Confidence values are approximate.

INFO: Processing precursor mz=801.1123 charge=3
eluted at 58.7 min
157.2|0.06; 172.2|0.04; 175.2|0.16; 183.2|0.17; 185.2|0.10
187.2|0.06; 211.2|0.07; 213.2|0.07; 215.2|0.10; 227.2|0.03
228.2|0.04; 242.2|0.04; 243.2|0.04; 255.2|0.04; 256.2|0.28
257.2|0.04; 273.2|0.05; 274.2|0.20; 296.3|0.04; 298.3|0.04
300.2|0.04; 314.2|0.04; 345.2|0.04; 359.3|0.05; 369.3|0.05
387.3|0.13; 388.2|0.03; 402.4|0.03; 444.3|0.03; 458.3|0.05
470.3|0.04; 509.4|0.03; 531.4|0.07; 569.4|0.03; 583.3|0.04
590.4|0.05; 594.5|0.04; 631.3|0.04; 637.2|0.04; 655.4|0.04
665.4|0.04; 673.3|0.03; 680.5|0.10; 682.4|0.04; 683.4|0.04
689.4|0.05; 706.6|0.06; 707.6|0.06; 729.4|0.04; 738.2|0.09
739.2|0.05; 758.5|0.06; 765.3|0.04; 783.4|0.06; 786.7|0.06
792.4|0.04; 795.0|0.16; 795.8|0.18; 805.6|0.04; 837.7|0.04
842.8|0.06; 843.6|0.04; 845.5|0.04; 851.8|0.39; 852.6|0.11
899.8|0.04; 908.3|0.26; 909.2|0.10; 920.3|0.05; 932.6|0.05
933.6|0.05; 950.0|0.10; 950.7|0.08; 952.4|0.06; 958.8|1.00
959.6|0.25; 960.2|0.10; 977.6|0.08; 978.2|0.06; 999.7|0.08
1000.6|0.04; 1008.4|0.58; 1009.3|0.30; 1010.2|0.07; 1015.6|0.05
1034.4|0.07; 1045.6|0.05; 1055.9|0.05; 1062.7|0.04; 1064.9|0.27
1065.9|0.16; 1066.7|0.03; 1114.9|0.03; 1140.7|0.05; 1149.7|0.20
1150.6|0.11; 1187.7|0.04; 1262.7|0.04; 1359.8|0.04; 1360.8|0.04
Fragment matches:
402.4,y(3)
531.4,y(4)
738.2,y(12)++
795.0,y(13)++
851.8,y(14)++
908.3,y(15)++
958.8,y(16)++
1008.4,y(17)++
1064.9,y(18)++
274.2,b(3)
387.3,b(4)
256.2,b(3)-H2O
369.3,b(4)-H2O
682.4,b(7)-H2O
175.2,y(1) or b(2)
950.0,y(16)-H2O++ or y(16)-NH3++
388.2,b(4) 13C
Ranked matches:
  SSVLVTLLNSQLENTRDEVKR [99%]
Mass error: +7.4 ppm; Intensity explained: 42%; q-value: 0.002; From protein: Uncharacterized protein (Tb11.01.2310, Q383M5); Residues: 250-270; Organism: Trypanosoma brucei

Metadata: The sample comes from Trypanosoma brucei. Experimental condition: strain: procyclic form 29-13; material: mitochondrial extract; extract: streptavidin pulldown of biotinylated proteins; genotype: RESC8-TurboID, RESC14 RNAi. The proteins had been digested by trypsin. MS/MS on Orbitrap Fusion Lumos, fragmentation by HCD. Fragment tolerance: 0.5 m/z.